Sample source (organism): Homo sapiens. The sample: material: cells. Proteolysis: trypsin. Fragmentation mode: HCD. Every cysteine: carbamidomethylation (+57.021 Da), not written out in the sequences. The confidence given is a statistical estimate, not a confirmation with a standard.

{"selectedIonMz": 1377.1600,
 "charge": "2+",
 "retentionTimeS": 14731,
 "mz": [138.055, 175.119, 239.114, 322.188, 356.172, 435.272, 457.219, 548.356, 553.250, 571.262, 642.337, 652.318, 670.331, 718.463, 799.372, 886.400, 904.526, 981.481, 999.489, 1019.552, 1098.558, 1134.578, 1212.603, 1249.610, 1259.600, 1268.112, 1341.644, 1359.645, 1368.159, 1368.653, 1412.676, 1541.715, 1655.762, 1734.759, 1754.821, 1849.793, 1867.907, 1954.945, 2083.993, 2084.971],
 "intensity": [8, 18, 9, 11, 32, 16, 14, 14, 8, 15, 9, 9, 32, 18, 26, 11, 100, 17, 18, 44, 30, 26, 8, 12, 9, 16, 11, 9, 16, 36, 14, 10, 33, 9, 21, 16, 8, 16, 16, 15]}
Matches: {"FAHTNVESLVNEYDDN(+0.98)GEGIILFR": "99%"}
Precursor error: +2.7 ppm
Explained intensity: 96%
Backbone bonds with an ion: 20 of 23
Protein's organism: Homo sapiens
Peak identities: {"175.12": "y1 +R", "322.19": "y2 +F", "435.27": "y3 +L", "548.36": "y4 +I", "718.46": "y6 +GI", "904.53": "y8 +GE", "1019.55": "y9 +N(+0.98)", "1134.58": "y10 +D", "1249.61": "y11 +D", "1412.68": "y12 +Y", "1541.72": "y13 +E", "1655.76": "y14 +N", "1754.82": "y15 +V", "1867.91": "y16 +L", "1954.95": "y17 +S", "2083.99": "y18 +E", "1268.11": "y22++", "356.17": "b3 +FAH", "457.22": "b4 +T", "571.26": "b5 +N", "670.33": "b6 +V", "799.37": "b7 +E", "886.40": "b8 +S", "999.49": "b9 +L", "1098.56": "b10 +V", "1212.60": "b11 +N", "1341.64": "b12 +E", "1734.76": "b15 +YDD", "1849.79": "b16 +N(+0.98)", "1259.60": "y22-NH3++", "553.25": "b5-H2O", "652.32": "b6-H2O", "981.48": "b9-H2O", "642.34": "a6", "1368.16": "parent-H2O++", "1368.65": "parent-NH3++", "239.11": "internal-HT"}